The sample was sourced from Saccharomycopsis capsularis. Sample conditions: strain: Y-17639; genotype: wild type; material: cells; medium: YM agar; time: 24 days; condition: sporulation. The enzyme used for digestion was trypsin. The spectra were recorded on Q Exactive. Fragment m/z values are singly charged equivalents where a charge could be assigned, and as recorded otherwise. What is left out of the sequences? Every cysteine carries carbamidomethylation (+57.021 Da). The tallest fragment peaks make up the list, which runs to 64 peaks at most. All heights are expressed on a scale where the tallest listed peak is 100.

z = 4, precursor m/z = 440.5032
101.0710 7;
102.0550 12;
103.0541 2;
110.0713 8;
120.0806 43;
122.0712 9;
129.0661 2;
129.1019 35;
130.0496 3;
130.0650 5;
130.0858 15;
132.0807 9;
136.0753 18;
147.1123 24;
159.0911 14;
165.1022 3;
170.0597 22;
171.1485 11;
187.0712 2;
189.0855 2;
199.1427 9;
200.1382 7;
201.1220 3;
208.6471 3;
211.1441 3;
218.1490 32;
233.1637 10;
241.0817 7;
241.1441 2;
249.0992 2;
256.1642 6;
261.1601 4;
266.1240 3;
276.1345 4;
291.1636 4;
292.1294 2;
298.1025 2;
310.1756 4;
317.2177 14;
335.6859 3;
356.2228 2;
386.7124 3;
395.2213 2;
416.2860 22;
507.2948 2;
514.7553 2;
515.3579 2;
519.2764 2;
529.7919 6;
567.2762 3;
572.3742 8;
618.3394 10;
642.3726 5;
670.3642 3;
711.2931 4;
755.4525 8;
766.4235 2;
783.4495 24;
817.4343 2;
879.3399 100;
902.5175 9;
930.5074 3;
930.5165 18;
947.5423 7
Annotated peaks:
| m/z | ion |
|---|---|
| 147.11 | y1 |
| 218.15 | y2 |
| 317.22 | y3 |
| 416.29 | y4 |
| 208.65 | y4^2+ |
| 515.36 | y5 |
| 572.37 | y6 |
| 670.36 | b5 |
| 335.69 | b5^2+ |
| 783.45 | b6 |
| 930.52 | b7 |
| 529.79 | b8^2+ |
| 129.10 | y1-H2O |
| 130.09 | y1-NH3 |
| 200.14 | y2-H2O |
| 201.12 | y2-NH3 |
| 618.34 | y11-NH3^2+ |
| 766.42 | b6-NH3 |
| 642.37 | a5 |
| 755.45 | a6 |
| 902.52 | a7 |
| 171.15 | int. VV-CO |
| 187.07 | int. EG |
| 199.14 | int. VV |
| 233.16 | int. LF-CO |
| 256.16 | int. GVV |
| 261.16 | int. LF |
| 266.12 | int. HQ |
| 276.13 | int. FQ |
| 292.13 | int. QY |
| 101.07 | imm(Q) |
| 102.06 | imm(E) |
| 110.07 | imm(H) |
| 120.08 | imm(F) |
| 136.08 | imm(Y) |
Proposed peptide: KIHQYLFQEGVVVAK
Reliability: secure
Mods: none; Chemical formula: C83H131N21O21; Theoretical neutral mass: 1757.9828 Da; Mass error: +0.5 ppm; Backbone bonds with an ion: 10 of 14; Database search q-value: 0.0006; Residues whose order the peaks leave open: K1-Y5